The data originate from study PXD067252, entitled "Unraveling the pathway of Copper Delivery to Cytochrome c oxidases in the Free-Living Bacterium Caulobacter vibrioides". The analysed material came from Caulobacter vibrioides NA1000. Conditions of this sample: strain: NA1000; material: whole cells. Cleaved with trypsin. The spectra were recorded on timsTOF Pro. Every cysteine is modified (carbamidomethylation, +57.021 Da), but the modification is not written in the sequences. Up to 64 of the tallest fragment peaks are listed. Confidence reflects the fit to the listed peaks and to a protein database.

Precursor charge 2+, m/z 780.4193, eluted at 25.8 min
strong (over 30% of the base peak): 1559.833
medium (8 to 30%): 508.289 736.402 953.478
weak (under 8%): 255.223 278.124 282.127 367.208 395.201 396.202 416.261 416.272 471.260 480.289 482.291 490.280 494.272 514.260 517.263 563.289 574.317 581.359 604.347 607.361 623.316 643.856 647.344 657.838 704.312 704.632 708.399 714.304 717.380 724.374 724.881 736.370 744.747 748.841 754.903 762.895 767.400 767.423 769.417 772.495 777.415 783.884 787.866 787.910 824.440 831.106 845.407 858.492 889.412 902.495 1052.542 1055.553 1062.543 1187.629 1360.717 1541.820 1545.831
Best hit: LSGHLVQ(+0.98)GHVDGLAR
Reliability: almost certain
Formula: C67H110N22O21; Monoisotopic mass: 1558.8216 Da; Precursor mass error: +1.6 ppm; Explained intensity: 66%; Bonds covered: 7 of 14; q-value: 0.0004; Source protein: Riboflavin synthase (CCNA_00930, A0A0H3C6P4); Residues: 93-107; Taxon: Caulobacter vibrioides; Order not fixed by the main ion series: L1-H4, H9-D11, G12-L13, A14-R15
Matched peaks: 367.208 (a4) | 395.201 (b4) | 416.261 (y4) | 480.289 (a5) | 490.280 (b5-H2O) | 508.289 (b5) | 514.260 (y5-NH3) | 574.317 (y11-H2O++) | 607.361 (b6) | 657.838 (b13++) | 708.399 (a7) | 736.402 (b7) | 767.423 (y7) | 824.440 (y8) | 953.478 (y9) | 1052.542 (y10) | 1559.833 (precursor)